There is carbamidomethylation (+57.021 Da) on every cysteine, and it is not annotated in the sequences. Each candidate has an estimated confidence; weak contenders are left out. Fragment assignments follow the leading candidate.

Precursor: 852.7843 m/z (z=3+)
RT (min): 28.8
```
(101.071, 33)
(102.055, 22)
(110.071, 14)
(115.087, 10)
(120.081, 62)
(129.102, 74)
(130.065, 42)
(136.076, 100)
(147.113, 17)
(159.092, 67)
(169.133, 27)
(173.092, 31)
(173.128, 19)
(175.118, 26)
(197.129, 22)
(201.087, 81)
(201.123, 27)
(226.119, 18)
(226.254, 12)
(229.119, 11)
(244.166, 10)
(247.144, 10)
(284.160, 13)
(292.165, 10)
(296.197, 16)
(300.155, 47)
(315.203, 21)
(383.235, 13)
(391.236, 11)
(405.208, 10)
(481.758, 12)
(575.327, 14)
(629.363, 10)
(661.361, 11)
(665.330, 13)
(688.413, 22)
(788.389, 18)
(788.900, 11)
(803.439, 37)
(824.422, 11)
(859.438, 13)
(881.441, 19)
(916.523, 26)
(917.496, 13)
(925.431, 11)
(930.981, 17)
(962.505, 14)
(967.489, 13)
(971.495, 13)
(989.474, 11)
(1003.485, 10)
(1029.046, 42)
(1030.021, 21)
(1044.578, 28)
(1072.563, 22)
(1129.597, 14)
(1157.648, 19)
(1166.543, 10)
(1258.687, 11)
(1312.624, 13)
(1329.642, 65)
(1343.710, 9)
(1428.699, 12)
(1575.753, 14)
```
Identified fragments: imm E = 102.06 | imm F = 120.08 | y(1)-H2O = 129.10 | y(1) = 147.11 | a(2) = 173.09 | b(2) = 201.09 | int(SPV) = 284.16 | int(PVV) = 296.20 | b(3) = 300.16 | y(4) = 405.21 | int(PVVSVF) = 629.36 | y(13)^2 = 665.33 | y(15)^2 = 788.39 | y(17)^2 = 881.44 | y(18)^2 = 930.98 | y(19)-H2O^2 = 971.50 | y(20)^2 = 1029.05 | y(21)^2 = 1072.56 | y(13)-NH3 = 1312.62 | y(13) = 1329.64 | y(14) = 1428.70 | y(15) = 1575.75
Ranked matches:
#1 AEVLSPVVSVFVPPRN[Deamidated]SLSGDGNSK [more likely than not]
Observed mass: 2555.331 Da

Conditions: Digested with trypsin. The measurements were made on Orbitrap Exploris 480.